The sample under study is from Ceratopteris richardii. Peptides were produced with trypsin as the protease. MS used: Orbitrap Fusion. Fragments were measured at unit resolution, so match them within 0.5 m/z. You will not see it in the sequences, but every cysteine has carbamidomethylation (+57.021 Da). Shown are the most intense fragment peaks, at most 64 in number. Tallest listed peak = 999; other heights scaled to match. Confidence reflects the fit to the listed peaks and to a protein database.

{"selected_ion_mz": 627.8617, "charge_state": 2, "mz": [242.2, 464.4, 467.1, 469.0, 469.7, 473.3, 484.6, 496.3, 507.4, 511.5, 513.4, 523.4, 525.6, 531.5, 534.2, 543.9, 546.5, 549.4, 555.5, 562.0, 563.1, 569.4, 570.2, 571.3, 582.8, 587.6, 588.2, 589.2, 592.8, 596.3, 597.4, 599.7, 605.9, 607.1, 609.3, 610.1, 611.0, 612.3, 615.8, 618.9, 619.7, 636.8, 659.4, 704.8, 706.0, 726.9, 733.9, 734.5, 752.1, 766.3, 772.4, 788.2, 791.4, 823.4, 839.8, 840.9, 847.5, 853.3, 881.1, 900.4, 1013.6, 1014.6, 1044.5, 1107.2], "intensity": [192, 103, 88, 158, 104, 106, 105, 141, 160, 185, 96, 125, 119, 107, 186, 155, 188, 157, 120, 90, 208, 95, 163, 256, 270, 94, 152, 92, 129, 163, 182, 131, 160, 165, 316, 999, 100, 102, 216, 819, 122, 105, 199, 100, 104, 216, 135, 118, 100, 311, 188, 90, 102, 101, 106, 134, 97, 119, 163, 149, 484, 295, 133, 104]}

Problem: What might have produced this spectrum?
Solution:
1. LQLQIADLQGR, almost certain, 99%

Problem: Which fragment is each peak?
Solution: 618.9: precursor-18(2+), 1013.6: y9, 1014.6: y9 13C, 571.3: y5-17 or y10(2+), 659.4: y6, 242.2: b2, 772.4: y7, 596.3: b5, 507.4: y9(2+), 588.2: y5, 900.4: y8, 473.3: y4

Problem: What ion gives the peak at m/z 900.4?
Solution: The peak at m/z 900.4 is y8: the last 8 residues (QIADLQGR), charge 1+.